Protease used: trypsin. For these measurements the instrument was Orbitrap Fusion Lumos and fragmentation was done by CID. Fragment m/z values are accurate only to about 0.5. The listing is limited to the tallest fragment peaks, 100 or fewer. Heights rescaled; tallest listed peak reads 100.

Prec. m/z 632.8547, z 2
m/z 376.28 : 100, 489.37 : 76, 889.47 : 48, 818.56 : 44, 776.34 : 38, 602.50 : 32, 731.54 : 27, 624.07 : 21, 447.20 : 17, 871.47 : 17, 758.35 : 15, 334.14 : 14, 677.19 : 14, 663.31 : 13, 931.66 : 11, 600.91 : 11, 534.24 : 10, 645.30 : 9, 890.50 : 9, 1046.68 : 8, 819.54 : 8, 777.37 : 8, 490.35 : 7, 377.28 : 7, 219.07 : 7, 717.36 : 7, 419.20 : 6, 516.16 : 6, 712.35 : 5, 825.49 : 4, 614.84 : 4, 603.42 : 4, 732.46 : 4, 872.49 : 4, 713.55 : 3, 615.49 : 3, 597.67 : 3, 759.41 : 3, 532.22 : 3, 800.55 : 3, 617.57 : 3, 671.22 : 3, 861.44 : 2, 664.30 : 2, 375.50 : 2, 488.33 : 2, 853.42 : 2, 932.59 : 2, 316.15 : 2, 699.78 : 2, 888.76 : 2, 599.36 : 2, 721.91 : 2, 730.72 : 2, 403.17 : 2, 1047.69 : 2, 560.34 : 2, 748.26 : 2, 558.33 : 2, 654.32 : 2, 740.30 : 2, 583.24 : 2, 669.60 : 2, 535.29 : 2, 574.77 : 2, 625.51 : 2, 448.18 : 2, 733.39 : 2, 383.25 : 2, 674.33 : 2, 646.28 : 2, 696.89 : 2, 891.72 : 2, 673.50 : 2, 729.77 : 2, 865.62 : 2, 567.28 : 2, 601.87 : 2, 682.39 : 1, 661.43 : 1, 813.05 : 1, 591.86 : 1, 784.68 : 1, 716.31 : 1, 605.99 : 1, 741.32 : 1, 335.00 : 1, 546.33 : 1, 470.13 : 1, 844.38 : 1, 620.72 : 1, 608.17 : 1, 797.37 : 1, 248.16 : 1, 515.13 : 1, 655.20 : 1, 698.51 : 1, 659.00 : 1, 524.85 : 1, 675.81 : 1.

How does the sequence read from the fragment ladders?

Charge 2+ and m/z 632.8547 put the neutral mass of the precursor at 1263.695 Da.

With water plus a proton (19.018) as the starting point, the y ladder from the C-terminus reads:
y1 376.28: +357.26 = K(+229.16)
y2 489.37: +113.09 = L/I
y3 602.50: +113.13 = L/I
y4 731.54: +129.04 = E
y5 818.56: +87.02 = S
y6 931.66: +113.10 = L/I
y7 1046.68: +115.02 = D
Last y ion to whole peptide (MH+): 218.02 = possibly A + F, or A + M(+15.99), or M + S

b ladder as read from the N-terminus, with a proton (1.007) as the base:
b2 219.07: +218.06 = possibly A + F, or A + M(+15.99), or M + S
b3 334.14: +115.07 = D
b4 447.20: +113.06 = L/I
b5 534.24: +87.04 = S
b6 663.31: +129.07 = E
b7 776.34: +113.03 = L/I
b8 889.47: +113.13 = L/I
Last b ion to whole peptide (MH+, less water): 357.22 = K(+229.16)

Together the steps give (218.06 Da)DLSELLK[+229.1629], with each open stretch written as its mass. L is written for L/I.

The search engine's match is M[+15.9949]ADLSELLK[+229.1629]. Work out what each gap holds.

M[+15.9949]A weighs 218.073, for the gap of 218.06.
Calculated mass 1263.695 Da; observed 1263.695 Da.

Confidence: confident, 99%
Matched peaks: b(2) (219.07) | b(3)-H2O (316.15) | b(3) (334.14) | y(1) (376.28) | y(1) M+1 (377.28) | a(4) (419.20) | b(4) (447.20) | b(4) M+1 (448.18) | y(2) (489.37) | y(2) M+1 (490.35) | b(5)-H2O (516.16) | b(5) (534.24) | b(5) M+1 (535.29) | y(3) (602.50) | y(3) M+1 (603.42) | prec-H2O²⁺ (624.07) | b(6)-H2O (645.30) | b(6)-H2O M+1 (646.28) | b(6) (663.31) | b(6) M+1 (664.30) | y(4) (731.54) | y(4) M+1 (732.46) | b(7)-H2O (758.35) | b(7)-H2O M+1 (759.41) | b(7) (776.34) | b(7) M+1 (777.37) | y(5)-H2O (800.55) | y(5) (818.56) | y(5) M+1 (819.54) | a(8) (861.44) | b(8)-H2O (871.47) | b(8)-H2O M+1 (872.49) | b(8) (889.47) | b(8) M+1 (890.50) | y(6) (931.66) | y(6) M+1 (932.59) | y(7) (1046.68) | y(7) M+1 (1047.69)